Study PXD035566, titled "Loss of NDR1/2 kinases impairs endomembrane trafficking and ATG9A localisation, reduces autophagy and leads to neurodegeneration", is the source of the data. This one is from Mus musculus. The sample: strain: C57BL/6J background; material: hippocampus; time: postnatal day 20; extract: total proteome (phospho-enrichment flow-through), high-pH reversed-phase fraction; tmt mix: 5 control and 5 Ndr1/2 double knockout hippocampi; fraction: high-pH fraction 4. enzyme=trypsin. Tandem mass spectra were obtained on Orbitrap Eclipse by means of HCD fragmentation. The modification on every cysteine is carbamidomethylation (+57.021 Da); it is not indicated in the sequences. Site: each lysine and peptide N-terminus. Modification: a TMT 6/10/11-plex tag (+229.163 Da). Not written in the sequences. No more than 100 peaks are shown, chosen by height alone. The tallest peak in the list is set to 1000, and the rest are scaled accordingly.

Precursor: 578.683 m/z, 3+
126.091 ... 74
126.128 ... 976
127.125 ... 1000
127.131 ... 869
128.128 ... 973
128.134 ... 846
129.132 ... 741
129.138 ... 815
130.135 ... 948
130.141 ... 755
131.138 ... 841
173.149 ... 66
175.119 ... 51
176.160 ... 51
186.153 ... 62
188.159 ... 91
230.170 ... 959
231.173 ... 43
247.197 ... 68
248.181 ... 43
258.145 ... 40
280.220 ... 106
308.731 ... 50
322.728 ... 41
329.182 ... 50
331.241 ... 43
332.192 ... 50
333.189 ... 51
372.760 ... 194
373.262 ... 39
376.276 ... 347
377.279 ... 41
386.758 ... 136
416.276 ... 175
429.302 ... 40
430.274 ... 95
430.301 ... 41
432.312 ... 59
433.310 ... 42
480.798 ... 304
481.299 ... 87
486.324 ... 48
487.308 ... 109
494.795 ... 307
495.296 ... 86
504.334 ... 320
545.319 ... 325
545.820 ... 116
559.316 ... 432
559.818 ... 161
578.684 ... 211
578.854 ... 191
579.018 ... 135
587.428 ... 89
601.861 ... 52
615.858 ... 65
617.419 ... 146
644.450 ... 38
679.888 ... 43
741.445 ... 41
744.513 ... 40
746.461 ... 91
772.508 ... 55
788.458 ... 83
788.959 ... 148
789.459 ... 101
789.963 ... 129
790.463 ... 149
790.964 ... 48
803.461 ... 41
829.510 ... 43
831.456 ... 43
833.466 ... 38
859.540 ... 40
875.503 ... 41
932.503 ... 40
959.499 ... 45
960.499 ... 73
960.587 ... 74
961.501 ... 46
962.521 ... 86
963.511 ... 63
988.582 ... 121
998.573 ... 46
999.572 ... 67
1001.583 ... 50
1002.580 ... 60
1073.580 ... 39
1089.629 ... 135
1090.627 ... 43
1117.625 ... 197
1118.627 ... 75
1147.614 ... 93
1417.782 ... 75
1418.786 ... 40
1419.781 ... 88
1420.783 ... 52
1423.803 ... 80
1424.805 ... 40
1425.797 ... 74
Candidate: KGQSEEIQK
Match confidence: 99%
Modified residues: only the fixed ones | Molecular formula: C67[13C]12H135N16[15N]3O23 | Theoretical neutral mass: 1733.0292 Da | Matched intensity: 75% | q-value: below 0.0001 | From protein: Large ribosomal subunit protein eL24 (Rpl24, Q8BP67) | Residues whose order the peaks leave open: none
Ion assignments: 376.276 = y(1), 504.334 = y(2), 617.419 = y(3), 746.461 = y(4), 875.503 = y(5), 1147.614 = y(8), 587.428 = b(1), 644.450 = b(2), 322.728 = b(2)^2, 772.508 = b(3), 386.758 = b(3)^2, 859.540 = b(4), 430.274 = b(4)^2, 988.582 = b(5), 494.795 = b(5)^2, 1117.625 = b(6), 559.316 = b(6)^2, 615.858 = b(7)^2, 679.888 = b(8)^2, 486.324 = y(2)-H2O, 487.308 = y(2)-NH3, 744.513 = a(3), 960.587 = a(5), 1089.629 = a(6), 578.684 = precursor^3, 230.170 = cleaved tag, 126.128 = reporter ion, 127.125 = reporter ion, 127.131 = reporter ion, 128.128 = reporter ion, 128.134 = reporter ion, 129.132 = reporter ion, 129.138 = reporter ion, 130.135 = reporter ion, 130.141 = reporter ion, 131.138 = reporter ion, 231.173 = cleaved tag 13C, 377.279 = y(1) 13C, 495.296 = b(5)^2 13C, 559.818 = b(6)^2 13C, 579.018 = precursor^3 13C, 1090.627 = a(6) 13C, 1118.627 = b(6) 13C